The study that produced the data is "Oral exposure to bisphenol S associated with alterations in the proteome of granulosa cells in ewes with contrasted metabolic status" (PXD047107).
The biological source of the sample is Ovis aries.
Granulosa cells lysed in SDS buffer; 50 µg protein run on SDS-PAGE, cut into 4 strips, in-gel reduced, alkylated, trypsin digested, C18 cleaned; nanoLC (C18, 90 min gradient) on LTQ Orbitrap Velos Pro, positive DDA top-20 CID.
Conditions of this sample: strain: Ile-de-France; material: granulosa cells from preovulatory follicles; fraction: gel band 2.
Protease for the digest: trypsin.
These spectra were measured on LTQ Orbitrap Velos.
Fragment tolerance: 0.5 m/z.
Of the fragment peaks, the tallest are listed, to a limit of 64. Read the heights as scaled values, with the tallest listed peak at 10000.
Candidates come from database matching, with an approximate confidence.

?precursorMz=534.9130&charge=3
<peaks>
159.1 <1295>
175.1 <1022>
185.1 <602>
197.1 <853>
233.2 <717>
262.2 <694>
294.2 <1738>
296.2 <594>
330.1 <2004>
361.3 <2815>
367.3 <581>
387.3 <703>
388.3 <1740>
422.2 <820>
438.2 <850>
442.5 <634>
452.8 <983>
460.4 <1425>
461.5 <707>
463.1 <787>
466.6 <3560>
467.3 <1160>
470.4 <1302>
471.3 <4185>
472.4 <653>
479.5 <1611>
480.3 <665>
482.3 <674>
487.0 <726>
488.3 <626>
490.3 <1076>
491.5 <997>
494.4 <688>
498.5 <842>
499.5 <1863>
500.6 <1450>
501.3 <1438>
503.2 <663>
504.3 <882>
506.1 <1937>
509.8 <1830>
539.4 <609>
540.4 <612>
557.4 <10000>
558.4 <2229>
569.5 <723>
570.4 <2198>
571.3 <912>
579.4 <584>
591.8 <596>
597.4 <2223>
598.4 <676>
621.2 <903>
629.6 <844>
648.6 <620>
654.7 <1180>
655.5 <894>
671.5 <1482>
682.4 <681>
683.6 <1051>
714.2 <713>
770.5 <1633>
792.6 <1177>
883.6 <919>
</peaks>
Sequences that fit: {"SAWLSGYENPVVSR and a calcium ion in place of two protons (+37.947 Da), position not fixed by the fragments": "90%"}
Neutral mass: 1601.717 Da
Peak annotations:
ion	m/z
y1	175.1
y2	262.2
y3	361.3
y4	460.4
b8++	466.6
y5-H2O	539.4
y5-NH3	540.4
y5	557.4
y5 13C	558.4
y6	671.5